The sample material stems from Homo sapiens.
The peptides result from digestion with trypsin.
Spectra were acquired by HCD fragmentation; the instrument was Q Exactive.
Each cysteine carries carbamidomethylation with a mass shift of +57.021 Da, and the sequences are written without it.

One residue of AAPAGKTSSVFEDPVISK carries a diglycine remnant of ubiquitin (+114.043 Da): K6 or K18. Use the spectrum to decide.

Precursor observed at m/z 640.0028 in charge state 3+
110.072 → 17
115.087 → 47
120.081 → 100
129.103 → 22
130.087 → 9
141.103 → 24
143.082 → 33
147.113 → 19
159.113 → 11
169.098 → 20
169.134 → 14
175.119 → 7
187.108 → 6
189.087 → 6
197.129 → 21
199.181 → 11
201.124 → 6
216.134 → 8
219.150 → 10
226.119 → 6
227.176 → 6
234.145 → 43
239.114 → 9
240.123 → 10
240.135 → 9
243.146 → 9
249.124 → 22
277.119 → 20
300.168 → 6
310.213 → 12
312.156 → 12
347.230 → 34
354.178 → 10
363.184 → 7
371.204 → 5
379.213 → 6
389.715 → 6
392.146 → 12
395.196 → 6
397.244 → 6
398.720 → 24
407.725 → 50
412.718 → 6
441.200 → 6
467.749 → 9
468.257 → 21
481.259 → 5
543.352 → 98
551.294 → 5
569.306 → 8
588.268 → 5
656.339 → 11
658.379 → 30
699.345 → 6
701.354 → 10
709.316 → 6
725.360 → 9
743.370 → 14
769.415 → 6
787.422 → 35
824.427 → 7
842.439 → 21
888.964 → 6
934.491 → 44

Modified at K6: AAPAGK[GG]TSSVFEDPVISK. The evidence from y2+ at 234.145, y5+ at 543.352 and y8+ at 934.491 fits K6 and not K18.

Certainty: 0.99
Peak labels:
147.113 y1+
234.145 y2+
347.230 y3+
543.352 y5+
658.379 y6+
787.422 y7+
934.491 y8+
467.749 y8++
143.082 b2+
240.135 b3+
129.103 y1-H2O+
130.087 y1-NH3+
216.134 y2-H2O+
769.415 y7-H2O+
115.087 a2+
141.103 internal AP-CO
159.113 internal SV-CO
169.098 internal AP
169.134 internal PV-CO
187.108 internal SV
189.087 internal TS
197.129 internal PV
201.124 internal IS
226.119 internal PAG
249.124 internal FE-CO
277.119 internal FE
300.168 internal GK[GG]
310.213 internal PVI
312.156 internal DPV
371.204 internal AGK[GG]
392.146 internal FED
397.244 internal PVIS
441.200 internal EDPV
468.257 internal PAGK[GG]
569.306 internal PAGK[GG]T
656.339 internal PAGK[GG]TS
120.081 Imm-F